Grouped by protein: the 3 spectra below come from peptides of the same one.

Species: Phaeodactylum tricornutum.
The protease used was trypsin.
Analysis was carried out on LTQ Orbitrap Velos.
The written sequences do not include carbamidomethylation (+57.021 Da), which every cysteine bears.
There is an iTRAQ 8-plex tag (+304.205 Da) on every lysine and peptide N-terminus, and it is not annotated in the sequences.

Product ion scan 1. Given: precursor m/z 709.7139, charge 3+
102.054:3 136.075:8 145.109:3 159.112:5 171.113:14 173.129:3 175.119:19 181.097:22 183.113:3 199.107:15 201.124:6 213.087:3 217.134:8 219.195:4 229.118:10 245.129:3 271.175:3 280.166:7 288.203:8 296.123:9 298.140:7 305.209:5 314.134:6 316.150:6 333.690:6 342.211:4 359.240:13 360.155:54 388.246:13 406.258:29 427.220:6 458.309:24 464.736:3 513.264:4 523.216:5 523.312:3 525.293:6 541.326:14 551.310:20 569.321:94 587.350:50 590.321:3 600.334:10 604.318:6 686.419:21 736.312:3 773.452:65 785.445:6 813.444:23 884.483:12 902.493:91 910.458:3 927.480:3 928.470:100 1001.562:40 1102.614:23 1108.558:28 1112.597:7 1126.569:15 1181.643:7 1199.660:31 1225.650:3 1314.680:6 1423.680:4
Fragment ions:
* 175.119 = y1 +R
* 288.203 = y2 +L
* 359.240 = y3 +A
* 458.309 = y4 +V
* 587.350 = y5 +Q[+0.9840]
* 686.419 = y6 +V
* 773.452 = y7 +S
* 902.493 = y8 +E
* 1001.562 = y9 +V
* 1102.614 = y10 +T
* 1199.660 = y11 +P
* 600.334 = y11++
* 1314.680 = y12 +D
* 406.258 = b1 +T
* 569.321 = b2 +Y
* 813.444 = b4 +PF
* 928.470 = b5 +D
* 1126.569 = b7 +PT
* 1225.650 = b8 +V
* 271.175 = y2-NH3
* 342.211 = y3-NH3
* 884.483 = y8-H2O
* 1181.643 = y11-H2O
* 551.310 = b2-H2O
* 910.458 = b5-H2O
* 1108.558 = b7-H2O
* 541.326 = a2
* 785.445 = a4
* 171.113 = int VA
* 173.129 = int TV-CO
* 181.097 = int PT-H2O
* 183.113 = int TV-H2O
* 199.107 = int PT
* 201.124 = int TV
* 213.087 = int DP
* 217.134 = int PF-CO
* 229.118 = int VE
* 245.129 = int PF
* 296.123 = int DPT-H2O
* 298.140 = int VES-H2O
* 314.134 = int DPT
* 316.150 = int VES
* 360.155 = int PFD
* 427.220 = int PTVE
* 523.216 = int YPFD
* 102.054 = imm(E)
* 136.075 = imm(Y)
Potential peptides:
* TYPFDPTVESVQ[+0.9840]VALR (firm)

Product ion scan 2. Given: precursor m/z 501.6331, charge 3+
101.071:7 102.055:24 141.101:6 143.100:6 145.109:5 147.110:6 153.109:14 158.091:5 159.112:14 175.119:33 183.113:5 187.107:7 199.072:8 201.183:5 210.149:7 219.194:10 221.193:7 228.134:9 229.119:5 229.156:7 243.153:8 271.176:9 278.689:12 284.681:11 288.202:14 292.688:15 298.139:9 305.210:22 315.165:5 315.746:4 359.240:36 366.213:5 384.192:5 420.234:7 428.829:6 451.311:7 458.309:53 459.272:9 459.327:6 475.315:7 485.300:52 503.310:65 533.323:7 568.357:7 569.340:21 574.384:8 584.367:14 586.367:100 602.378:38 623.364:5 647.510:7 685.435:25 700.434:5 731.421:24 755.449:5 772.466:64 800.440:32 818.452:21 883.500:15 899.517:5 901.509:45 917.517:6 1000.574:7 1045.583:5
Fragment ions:
* 175.119 = y1 +R
* 288.202 = y2 +L
* 359.240 = y3 +A
* 458.309 = y4 +V
* 586.367 = y5 +Q
* 685.435 = y6 +V
* 772.466 = y7 +S
* 901.509 = y8 +E
* 1000.574 = y9 +V
* 503.310 = b2 +PT
* 602.378 = b3 +V
* 731.421 = b4 +E
* 818.452 = b5 +S
* 917.517 = b6 +V
* 1045.583 = b7 +Q
* 158.091 = y1-NH3
* 271.176 = y2-NH3
* 569.340 = y5-NH3
* 755.449 = y7-NH3
* 883.500 = y8-H2O
* 485.300 = b2-H2O
* 584.367 = b3-H2O
* 800.440 = b5-H2O
* 899.517 = b6-H2O
* 475.315 = a2
* 574.384 = a3
* 159.112 = int SV-CO
* 187.107 = int SV
* 228.134 = int VQ
* 229.119 = int VE
* 315.165 = int SVQ
* 101.071 = imm(Q)
* 102.055 = imm(E)
* 305.210 = intact tag
Potential peptides:
* PTVESVQVALR (firm)

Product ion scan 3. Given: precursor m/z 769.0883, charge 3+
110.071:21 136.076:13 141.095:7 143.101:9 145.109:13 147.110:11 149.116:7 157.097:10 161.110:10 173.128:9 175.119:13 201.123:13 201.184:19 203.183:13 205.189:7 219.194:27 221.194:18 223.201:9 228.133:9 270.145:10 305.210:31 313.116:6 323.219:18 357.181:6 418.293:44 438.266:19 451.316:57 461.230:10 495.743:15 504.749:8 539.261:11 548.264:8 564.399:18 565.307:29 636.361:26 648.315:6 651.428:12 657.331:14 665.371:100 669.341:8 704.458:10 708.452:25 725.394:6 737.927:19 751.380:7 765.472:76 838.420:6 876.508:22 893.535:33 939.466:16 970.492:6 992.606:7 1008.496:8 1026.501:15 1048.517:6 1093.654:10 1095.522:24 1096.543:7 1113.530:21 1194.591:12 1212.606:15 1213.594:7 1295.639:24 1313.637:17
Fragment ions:
* 451.316 = y1 +K
* 564.399 = y2 +L
* 651.428 = y3 +S
* 708.452 = y4 +G
* 765.472 = y5 +G
* 893.535 = y6 +Q
* 992.606 = y7 +V
* 1093.654 = y8 +T
* 418.293 = b1 +I
* 636.361 = b2 +W[+31.9898]
* 751.380 = b3 +D
* 838.420 = b4 +S
* 939.466 = b5 +T
* 1026.501 = b6 +S
* 1113.530 = b7 +S
* 1212.606 = b8 +V
* 1313.637 = b9 +T
* 876.508 = y6-NH3
* 438.266 = y6-H2O++
* 1008.496 = b6-H2O
* 1095.522 = b7-H2O
* 1194.591 = b8-H2O
* 1295.639 = b9-H2O
* 173.128 = int VT-CO
* 201.123 = int VT
* 228.133 = int VQ
* 305.210 = intact tag
Potential peptides:
* IW[+31.9898]DSTSSVTVQGGSLK (good)

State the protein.
Uncharacterized protein (PTTT1_LOCUS37588, A0A8J9X4X0).

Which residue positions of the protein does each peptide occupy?
IWDSTSSVTVQGGSLK (32-47), TYPFDPTVESVQVALR (157-172), PTVESVQVALR (162-172).

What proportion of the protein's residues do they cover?
32 out of 262 residues (12%).